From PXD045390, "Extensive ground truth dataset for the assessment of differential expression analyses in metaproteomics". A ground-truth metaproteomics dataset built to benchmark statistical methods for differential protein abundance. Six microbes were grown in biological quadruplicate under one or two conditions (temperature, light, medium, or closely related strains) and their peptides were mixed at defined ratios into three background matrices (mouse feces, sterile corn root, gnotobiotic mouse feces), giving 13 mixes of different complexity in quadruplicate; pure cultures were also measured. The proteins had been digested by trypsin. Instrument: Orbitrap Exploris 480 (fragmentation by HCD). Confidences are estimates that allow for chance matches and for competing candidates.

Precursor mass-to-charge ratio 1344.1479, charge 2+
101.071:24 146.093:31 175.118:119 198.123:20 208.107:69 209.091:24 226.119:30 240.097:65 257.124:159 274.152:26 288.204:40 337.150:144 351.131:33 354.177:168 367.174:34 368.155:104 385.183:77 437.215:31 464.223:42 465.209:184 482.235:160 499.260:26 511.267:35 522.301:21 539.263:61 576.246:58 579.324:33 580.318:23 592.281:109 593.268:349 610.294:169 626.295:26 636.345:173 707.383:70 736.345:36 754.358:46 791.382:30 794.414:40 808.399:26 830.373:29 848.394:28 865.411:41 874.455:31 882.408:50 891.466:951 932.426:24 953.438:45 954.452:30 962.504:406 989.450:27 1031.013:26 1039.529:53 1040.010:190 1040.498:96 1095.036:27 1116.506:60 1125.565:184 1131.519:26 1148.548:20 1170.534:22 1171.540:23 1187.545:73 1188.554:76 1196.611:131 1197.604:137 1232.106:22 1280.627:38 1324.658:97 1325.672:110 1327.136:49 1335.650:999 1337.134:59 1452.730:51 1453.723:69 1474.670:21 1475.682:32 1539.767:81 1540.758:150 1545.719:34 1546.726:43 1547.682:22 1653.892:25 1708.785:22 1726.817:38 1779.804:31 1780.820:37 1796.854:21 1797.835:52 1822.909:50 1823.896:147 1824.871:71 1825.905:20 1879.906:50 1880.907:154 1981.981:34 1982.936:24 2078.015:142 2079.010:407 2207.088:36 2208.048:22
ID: QPQQQPTGPWSQQAYAPSAGGSFLR, 99%
Modifications: none; Formula: C119H175N35O37; Theoretical neutral mass: 2686.2888 Da; Precursor mass error: -2.8 ppm; Backbone bonds with an ion: 20 of 24; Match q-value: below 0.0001; Precursor neutral mass: 2686.281 Da; Order taken from the database: Q1-P2, P6-T7, P9-W10, S22-F23
Ions assigned: 101.07 a1; 175.12 y1; 198.12 a2; 208.11 b2-H2O; 209.09 b2-NH3; 226.12 b2; 257.12 internal QQ; 288.20 y2; 337.15 b3-NH3; 354.18 b3; 385.18 internal QQQ; 464.22 b4-H2O; 465.21 b4-NH3; 482.24 b4; 522.30 y4; 539.26 internal PTGPW; 579.32 y5; 592.28 b5-H2O; 593.27 b5-NH3; 610.29 b5; 626.30 internal PTGPWS; 636.35 y6; 707.38 y7; 794.41 y8; 808.40 b7; 848.39 b8-NH3; 865.41 b8; 891.47 y9; 962.50 y10; 1095.04 y21-NH3²⁺; 1125.57 y11; 1131.52 b10-NH3; 1148.55 b10; 1196.61 y12; 1324.66 y13; 1325.67 y13+i; 1335.65 precursor-NH3²⁺; 1452.73 y14; 1453.72 y14+i; 1474.67 b13-NH3; 1475.68 b13-NH3+i; 1539.77 y15; 1540.76 y15+i; 1545.72 b14-NH3; 1546.73 b14-NH3+i; 1708.79 b15-NH3; 1779.80 b16-NH3; 1780.82 b16-NH3+i; 1796.85 b16; 1822.91 y17; 1879.91 y18; 2078.02 y20